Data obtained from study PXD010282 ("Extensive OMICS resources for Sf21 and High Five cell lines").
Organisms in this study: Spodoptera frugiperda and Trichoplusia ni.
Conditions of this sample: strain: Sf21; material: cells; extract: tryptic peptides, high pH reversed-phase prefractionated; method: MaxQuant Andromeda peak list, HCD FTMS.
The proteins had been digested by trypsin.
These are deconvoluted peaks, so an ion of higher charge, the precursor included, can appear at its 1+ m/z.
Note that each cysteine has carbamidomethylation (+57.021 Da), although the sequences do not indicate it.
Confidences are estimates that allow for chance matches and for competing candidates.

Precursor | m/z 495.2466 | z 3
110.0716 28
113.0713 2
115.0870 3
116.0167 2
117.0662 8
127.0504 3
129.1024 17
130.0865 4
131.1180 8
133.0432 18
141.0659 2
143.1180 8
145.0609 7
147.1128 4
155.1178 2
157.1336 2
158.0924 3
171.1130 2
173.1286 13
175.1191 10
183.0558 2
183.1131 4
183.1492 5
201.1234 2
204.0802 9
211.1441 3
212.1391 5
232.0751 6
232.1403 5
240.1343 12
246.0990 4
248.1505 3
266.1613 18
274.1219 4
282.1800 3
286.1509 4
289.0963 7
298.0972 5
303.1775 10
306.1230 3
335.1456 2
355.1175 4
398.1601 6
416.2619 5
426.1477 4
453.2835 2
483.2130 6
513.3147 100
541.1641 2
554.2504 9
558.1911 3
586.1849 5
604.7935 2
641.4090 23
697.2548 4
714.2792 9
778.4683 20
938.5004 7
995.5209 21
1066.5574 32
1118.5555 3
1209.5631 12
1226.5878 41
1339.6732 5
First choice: GSLCAGCHKPIAGR (confidence 99%)
Mods: only the fixed ones; Chemical formula: C60H102N22O18S2; Calculated mass: 1482.7184 Da; Mass error: -0.3 ppm; Explained intensity: 79%; Bond coverage: 12 of 13; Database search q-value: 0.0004; Measured neutral mass: 1482.718 Da; Stretches of unproven order: G1-S2
Assigned peaks: [(175.12, "y1"), (232.14, "y2"), (303.18, "y3"), (416.26, "y4"), (513.31, "y5"), (641.41, "y6"), (778.47, "y7"), (938.50, "y8"), (995.52, "y9"), (1066.56, "y10"), (1226.59, "y11"), (1339.67, "y12"), (145.06, "b2"), (158.09, "y1-NH3"), (286.15, "y3-NH3"), (1209.56, "y11-NH3"), (127.05, "b2-H2O"), (240.13, "b3-H2O"), (117.07, "a2"), (173.13, "internal SL-CO"), (183.11, "internal SL-H2O"), (183.15, "internal PI-CO"), (201.12, "internal SL"), (204.08, "internal CA-CO"), (211.14, "internal PI"), (232.08, "internal CA"), (266.16, "internal HK"), (274.12, "internal LC"), (282.18, "internal PIA"), (289.10, "internal CAG"), (298.10, "internal CH"), (355.12, "internal GCH"), (483.21, "internal GCHK"), (110.07, "Imm-H"), (133.04, "Imm-C(cam)")]